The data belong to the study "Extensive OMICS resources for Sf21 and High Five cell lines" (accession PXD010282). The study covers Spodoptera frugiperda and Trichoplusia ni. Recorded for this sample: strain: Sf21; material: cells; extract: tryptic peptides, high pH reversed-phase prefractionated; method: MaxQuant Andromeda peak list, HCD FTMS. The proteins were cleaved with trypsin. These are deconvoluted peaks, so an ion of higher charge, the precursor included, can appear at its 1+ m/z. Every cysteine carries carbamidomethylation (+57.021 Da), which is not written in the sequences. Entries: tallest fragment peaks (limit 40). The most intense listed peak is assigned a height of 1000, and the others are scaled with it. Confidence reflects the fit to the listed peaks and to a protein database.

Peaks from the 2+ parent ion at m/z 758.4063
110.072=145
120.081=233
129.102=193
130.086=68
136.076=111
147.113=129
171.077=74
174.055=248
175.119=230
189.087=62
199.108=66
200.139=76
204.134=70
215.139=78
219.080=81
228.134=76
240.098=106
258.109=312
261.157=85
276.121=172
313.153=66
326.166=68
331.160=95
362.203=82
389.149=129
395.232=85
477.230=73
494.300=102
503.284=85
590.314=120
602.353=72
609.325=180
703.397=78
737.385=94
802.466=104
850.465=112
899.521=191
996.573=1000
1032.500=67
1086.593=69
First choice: TSSMLPPTVVDQIK
ID confidence: almost certain, 99%
Modified residues: none; Chemical formula: C66H114N16O22S; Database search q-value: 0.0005; Precursor neutral mass: 1514.798 Da
Ion assignments:
m/z 147.113: y1
m/z 503.284: y4
m/z 602.353: y5
m/z 802.466: y7
m/z 899.521: y8
m/z 996.573: y9
m/z 189.087: b2
m/z 276.121: b3
m/z 129.102: y1-18
m/z 130.086: y1-17
m/z 171.077: b2-18
m/z 258.109: b3-18
m/z 389.149: b4-18
m/z 199.108: int. PT
m/z 219.080: int. SM
m/z 395.232: int. PPTV
m/z 494.300: int. PPTVV
m/z 609.325: int. PPTVVD